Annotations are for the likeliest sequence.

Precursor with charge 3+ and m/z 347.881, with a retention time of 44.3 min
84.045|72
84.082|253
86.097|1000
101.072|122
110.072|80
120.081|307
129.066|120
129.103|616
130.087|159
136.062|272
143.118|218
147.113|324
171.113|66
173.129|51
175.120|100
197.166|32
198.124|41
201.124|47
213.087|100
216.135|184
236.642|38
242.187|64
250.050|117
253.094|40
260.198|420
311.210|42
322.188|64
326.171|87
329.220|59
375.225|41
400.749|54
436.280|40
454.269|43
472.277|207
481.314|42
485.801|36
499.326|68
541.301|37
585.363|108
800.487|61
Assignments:
y1 +K 147.113
y2 +L 260.198
y3 +D 375.225
y4 +P 472.277
y4++ 236.642
y5 +L 585.363
y7 +SK 800.487
y7++ 400.749
y9++ +GL 485.801
b2 +AG 129.066
y1-H2O 129.103
y1-NH3 130.087
y2-H2O 242.187
y4-H2O 454.269
a2 101.072
int. GL-CO 143.118
int. GL 171.113
int. LS-CO 173.129
int. SK-H2O 198.124
int. LS 201.124
int. PD 213.087
int. SK 216.135
int. LSK-H2O 311.210
int. LPD 326.171
int. LSK 329.220
K-NH3 immonium 84.082
L/I immonium 86.097
Best hit: AGLSKLPDLK
Assignment confidence: 99%
Modified residues: none | Elemental formula: C47H84N12O14 | Theoretical neutral mass: 1040.6230 Da | Share of listed intensity explained: 78% | Order not fixed by the main ion series: S4-K5

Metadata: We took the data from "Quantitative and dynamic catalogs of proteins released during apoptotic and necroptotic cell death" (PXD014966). Taxon: Homo sapiens. Conditions of this sample: treatment: vehicle (DMSO); time: 7 h; method: label-free. The proteins were cleaved with trypsin. The fragments were produced by HCD.